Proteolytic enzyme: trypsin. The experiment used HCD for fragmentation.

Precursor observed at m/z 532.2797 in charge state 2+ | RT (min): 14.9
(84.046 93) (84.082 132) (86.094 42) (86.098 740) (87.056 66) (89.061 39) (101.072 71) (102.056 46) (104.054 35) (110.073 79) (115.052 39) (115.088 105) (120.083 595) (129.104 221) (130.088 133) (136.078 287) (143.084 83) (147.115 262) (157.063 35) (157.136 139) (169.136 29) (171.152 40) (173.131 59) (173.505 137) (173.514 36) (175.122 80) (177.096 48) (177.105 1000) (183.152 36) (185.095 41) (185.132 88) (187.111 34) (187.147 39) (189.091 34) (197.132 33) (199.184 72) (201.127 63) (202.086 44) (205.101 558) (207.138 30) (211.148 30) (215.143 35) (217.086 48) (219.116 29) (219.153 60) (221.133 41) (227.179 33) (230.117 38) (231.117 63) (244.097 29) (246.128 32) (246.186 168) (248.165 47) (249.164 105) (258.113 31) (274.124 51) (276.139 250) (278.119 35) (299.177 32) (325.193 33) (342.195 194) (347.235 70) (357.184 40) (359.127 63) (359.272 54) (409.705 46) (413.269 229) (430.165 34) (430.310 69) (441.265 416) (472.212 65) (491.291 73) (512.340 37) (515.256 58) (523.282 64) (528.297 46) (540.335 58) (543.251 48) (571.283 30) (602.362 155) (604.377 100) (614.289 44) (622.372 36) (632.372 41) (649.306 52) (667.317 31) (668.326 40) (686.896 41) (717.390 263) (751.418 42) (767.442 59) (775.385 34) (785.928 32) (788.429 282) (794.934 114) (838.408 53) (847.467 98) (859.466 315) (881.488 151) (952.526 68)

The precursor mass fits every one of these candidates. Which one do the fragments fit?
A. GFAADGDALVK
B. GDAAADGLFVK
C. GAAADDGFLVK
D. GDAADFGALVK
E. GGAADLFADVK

A fits best.

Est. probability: 99%
Peaks accounted for: 147.115: y1 | 246.186: y2 | 359.272: y3 | 430.310: y4 | 602.362: y6 | 717.390: y7 | 788.429: y8 | 859.466: y9 | 205.101: b2 | 276.139: b3 | 129.104: y1-H2O | 130.088: y1-NH3 | 177.105: a2 | 523.282: p-H2O^2 | 115.088: int. AA-CO | 143.084: int. AA | 157.136: int. AL-CO | 185.132: int. AL | 219.116: int. FA | 244.097: int. ADG | 258.113: int. AAD | 357.184: int. GDAL | 359.127: int. ADGD | 84.082: immonium K-NH3 | 86.098: immonium L/I | 120.083: immonium F